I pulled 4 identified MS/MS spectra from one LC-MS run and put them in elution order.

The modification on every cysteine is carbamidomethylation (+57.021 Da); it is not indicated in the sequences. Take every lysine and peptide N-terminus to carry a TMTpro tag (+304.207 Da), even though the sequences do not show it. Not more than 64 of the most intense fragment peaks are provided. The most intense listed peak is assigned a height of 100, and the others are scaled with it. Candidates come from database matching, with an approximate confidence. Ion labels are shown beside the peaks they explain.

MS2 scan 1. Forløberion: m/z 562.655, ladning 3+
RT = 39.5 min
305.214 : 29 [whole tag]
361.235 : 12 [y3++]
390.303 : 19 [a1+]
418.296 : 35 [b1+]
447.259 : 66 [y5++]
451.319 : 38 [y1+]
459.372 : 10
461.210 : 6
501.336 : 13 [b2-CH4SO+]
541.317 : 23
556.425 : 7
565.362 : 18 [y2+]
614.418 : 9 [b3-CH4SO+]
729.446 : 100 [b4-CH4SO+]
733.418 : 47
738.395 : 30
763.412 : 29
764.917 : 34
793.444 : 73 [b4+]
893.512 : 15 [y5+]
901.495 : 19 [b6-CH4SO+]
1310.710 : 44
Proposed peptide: LM(ox)LDGDRNK
Estimated confidence: 0.99
Matched intensity: 66%; Organism: Homo sapiens

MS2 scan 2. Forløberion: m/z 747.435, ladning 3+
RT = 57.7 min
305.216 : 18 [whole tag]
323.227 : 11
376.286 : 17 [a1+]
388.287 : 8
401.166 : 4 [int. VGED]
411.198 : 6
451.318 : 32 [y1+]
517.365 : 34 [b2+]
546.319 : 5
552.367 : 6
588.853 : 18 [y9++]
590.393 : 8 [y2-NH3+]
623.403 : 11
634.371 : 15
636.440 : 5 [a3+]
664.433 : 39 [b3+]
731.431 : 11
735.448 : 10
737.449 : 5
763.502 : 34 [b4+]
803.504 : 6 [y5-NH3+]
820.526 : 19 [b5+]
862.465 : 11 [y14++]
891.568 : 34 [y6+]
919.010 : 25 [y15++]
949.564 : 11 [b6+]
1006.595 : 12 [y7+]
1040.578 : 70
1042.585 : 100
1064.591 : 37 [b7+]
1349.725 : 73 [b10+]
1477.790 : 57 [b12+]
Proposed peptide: VIFVGEDAVDAGGVRK
Estimated confidence: 0.99
Matched intensity: 66%; Organism: Homo sapiens

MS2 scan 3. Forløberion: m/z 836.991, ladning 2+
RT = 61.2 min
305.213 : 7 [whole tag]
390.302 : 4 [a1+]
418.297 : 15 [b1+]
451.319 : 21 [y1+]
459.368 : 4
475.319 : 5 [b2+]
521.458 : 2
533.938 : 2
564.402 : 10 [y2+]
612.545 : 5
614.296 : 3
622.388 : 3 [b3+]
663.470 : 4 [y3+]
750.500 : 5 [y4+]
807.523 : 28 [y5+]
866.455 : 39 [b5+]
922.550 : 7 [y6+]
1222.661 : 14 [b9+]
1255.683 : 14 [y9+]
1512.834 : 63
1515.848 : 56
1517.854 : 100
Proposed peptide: LGFEDGSVLK
Estimated confidence: 0.99
Matched intensity: 43%; Organism: Homo sapiens

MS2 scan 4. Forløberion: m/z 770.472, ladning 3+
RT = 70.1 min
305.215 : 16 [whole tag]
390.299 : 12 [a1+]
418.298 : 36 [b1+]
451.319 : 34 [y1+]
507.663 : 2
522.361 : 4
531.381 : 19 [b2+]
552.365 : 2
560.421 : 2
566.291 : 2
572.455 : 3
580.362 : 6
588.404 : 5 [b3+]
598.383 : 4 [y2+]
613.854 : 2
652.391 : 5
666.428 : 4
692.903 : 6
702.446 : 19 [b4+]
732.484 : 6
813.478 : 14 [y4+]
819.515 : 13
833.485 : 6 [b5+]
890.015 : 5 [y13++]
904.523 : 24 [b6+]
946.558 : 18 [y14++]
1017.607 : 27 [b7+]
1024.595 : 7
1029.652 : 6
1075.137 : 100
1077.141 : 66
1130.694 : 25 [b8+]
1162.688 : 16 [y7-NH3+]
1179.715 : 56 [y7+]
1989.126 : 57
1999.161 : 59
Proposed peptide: LIGNMALLPIRSQFK
Estimated confidence: 0.99
Matched intensity: 49%; Organism: Homo sapiens

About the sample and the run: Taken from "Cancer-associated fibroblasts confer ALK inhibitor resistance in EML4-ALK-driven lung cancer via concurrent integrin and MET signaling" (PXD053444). This sample is of Homo sapiens origin. Experimental condition: run type: fraction series; extract: whole proteome (no phospho-enrichment); tmt channels: vehicle (DMSO) or ALK inhibitor (AL1), monoculture or coculture with fibroblasts, 4 replicates each; fraction: 17. Cleavage enzyme: trypsin. Instrument: Q Exactive.